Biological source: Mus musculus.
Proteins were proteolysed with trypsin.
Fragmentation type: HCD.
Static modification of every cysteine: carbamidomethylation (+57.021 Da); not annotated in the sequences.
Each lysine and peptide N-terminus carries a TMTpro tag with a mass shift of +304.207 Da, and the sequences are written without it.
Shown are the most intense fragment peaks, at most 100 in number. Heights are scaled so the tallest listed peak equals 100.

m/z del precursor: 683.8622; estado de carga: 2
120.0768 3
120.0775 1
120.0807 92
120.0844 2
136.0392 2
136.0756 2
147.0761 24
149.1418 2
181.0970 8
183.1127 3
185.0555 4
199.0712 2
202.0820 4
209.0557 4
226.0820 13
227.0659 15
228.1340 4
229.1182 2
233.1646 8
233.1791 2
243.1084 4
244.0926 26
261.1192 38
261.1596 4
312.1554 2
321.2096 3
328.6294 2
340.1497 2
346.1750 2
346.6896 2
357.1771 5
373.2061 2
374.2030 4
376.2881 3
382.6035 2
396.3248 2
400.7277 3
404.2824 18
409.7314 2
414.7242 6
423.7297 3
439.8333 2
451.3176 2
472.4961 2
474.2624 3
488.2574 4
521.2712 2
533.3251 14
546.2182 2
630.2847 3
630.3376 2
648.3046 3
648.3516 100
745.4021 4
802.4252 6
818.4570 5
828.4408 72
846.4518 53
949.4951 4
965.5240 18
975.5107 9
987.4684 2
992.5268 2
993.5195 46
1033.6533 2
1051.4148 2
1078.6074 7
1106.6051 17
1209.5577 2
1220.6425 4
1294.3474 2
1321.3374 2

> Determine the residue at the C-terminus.
Residue: glutamine (Q).

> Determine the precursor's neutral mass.
The m/z less the proton mass (1.00728), all multiplied by 2, is 1365.710 Da.

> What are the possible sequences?
VEDPTFLNQ (confidence 0.99)

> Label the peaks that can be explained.
120.0807 [F immonium], 147.0761 [y1], 228.1340 [int(LN)], 233.1646 [int(FL-CO)], 243.1084 [y2-H2O], 244.0926 [y2-NH3], 261.1192 [y2], 261.1596 [int(FL)], 346.1750 [int(PTF)], 357.1771 [y3-NH3], 374.2030 [y3], 376.2881 [a1], 404.2824 [b1], 521.2712 [y4], 533.3251 [b2], 630.3376 [b3-H2O], 648.3516 [b3], 745.4021 [b4], 818.4570 [a5], 828.4408 [b5-H2O], 846.4518 [b5], 965.5240 [a6], 975.5107 [b6-H2O], 993.5195 [b6], 1078.6074 [a7], 1106.6051 [b7], 1220.6425 [b8]

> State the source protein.
Cytoplasmic dynein 1 heavy chain 1 (Dync1h1, Q9JHU4), residues 234 to 242.

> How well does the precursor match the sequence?
m/z calculated: 683.8623. Resulting error: -0.2 ppm.

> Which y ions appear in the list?
y1, y2, y3 and y4.

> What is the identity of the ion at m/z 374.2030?
The signal at m/z 374.2030 is annotated y3: the last 3 residues (LNQ), charge 1+.